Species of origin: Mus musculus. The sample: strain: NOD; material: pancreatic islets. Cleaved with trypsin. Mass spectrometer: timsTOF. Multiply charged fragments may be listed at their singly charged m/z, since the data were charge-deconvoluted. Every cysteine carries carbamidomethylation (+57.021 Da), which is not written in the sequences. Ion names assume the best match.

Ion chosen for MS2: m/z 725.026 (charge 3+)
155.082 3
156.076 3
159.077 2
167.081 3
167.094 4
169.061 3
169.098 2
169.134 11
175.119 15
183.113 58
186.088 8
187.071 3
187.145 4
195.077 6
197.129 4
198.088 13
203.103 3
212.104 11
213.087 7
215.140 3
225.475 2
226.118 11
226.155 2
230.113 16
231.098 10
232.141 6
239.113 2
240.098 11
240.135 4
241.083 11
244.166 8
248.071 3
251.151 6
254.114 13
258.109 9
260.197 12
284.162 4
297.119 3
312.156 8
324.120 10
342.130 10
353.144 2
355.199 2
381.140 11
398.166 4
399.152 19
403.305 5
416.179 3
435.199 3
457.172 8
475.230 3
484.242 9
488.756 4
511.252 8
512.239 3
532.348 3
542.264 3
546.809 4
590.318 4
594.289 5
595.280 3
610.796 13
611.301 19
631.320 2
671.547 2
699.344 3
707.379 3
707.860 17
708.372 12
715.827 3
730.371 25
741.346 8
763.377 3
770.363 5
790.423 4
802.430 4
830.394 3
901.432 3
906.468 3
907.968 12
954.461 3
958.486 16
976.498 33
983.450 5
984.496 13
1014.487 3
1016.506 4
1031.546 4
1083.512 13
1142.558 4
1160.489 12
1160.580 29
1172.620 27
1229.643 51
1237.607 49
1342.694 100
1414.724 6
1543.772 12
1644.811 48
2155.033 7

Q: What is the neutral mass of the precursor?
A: In daltons, 2172.056, from (m/z − 1.00728) × 3.

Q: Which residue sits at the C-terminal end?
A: Lysine, symbol K.

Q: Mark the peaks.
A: [(403.305, "y3"), (532.348, "y4"), (790.423, "y6"), (976.498, "y8"), (488.756, "y8^2"), (1172.620, "y10"), (1229.643, "y11"), (1414.724, "y13"), (707.860, "y13^2"), (1543.772, "y14"), (1644.811, "y15"), (907.968, "y17^2"), (958.486, "y18^2"), (258.109, "b2"), (416.179, "b4"), (699.344, "y13-NH3^2"), (763.377, "y14-H2O^2"), (1014.487, "y19-NH3^2"), (240.098, "b2-H2O"), (241.083, "b2-NH3"), (342.130, "b3-NH3"), (398.166, "b4-H2O"), (399.152, "b4-NH3"), (511.252, "b5-H2O"), (512.239, "b5-NH3"), (741.346, "b7-H2O"), (983.450, "b10-H2O"), (230.113, "a2")]

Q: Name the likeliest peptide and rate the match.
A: QETGITEGQGPVGEEEEKKK
Confidence in the match: 99%
Other contenders: none